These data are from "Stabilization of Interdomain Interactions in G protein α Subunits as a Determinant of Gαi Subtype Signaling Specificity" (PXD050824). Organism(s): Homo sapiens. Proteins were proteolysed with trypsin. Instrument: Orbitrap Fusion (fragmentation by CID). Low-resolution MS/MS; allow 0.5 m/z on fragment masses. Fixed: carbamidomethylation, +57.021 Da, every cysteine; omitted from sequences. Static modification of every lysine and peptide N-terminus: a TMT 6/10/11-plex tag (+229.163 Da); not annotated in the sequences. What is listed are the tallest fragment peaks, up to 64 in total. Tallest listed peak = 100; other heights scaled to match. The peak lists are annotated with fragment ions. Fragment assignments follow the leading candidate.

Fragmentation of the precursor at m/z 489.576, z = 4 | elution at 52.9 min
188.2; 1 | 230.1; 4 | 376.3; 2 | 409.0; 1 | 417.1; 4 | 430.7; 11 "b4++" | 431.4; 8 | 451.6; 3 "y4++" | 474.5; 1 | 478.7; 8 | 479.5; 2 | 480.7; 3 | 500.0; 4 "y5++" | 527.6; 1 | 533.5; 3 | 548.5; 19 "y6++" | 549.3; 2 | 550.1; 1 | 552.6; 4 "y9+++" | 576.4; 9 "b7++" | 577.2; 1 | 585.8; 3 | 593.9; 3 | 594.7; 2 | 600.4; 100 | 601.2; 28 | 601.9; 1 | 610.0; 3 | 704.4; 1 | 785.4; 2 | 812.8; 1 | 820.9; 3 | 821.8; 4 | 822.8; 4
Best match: ATTKPPPAKK
Est. probability: 0.99
Elemental formula: C79[13C]16H163N17[15N]4O21 | Theoretical neutral mass: 1954.2751 Da | Share of listed intensity explained: 20% | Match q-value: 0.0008 | Protein: Nucleolar and coiled-body phosphoprotein 1 (NOLC1, Q14978) | Location: 348-357 | Observed mass: 1954.275 Da